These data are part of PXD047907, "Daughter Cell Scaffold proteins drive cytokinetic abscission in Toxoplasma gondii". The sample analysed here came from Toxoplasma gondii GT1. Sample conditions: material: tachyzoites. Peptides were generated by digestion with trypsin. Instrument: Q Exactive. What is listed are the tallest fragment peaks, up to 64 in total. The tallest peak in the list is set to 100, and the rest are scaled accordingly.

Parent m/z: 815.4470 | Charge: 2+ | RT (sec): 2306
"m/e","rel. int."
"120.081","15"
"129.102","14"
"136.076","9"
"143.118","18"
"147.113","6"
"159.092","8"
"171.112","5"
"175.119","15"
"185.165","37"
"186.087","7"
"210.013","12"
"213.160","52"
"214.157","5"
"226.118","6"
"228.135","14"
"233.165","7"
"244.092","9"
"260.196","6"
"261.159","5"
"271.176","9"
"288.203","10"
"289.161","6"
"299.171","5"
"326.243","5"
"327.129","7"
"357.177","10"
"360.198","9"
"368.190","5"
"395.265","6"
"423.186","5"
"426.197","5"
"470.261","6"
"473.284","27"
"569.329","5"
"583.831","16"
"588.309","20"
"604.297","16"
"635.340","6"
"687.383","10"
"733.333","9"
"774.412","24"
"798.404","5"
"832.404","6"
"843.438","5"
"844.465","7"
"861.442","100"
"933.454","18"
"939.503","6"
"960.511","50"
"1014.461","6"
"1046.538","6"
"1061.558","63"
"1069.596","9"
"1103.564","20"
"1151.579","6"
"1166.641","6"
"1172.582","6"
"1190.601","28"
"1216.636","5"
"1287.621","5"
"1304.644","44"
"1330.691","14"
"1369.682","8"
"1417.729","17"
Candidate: VLLNETVSSVDLANR
Estimated probability: 99%
Next best: none found
PTMs: none | Formula: C69H120N20O25 | Mass error: +3.7 ppm | Bond coverage: 13 of 14 | Protein match: monodehydroascorbate reductase (NADH) (TGGT1_255890, S7WFC7) | Neutral mass: 1628.879 Da
Labelled peaks: y1 175.119; a2 185.165; int AN 186.087; b2 213.160; int LN 228.135; int NE 244.092; y2 289.161; int LAN 299.171; b3 326.243; int LNE 357.177; y3 360.198; int LLNE 470.261; y4 473.284; b5 569.329; y5 588.309; y6 687.383; y7 774.412; y8-H2O 843.438; y8 861.442; y9 960.511; y10 1061.558; y11-H2O 1172.582; y11 1190.601; y12-NH3 1287.621; y12 1304.644; y13 1417.729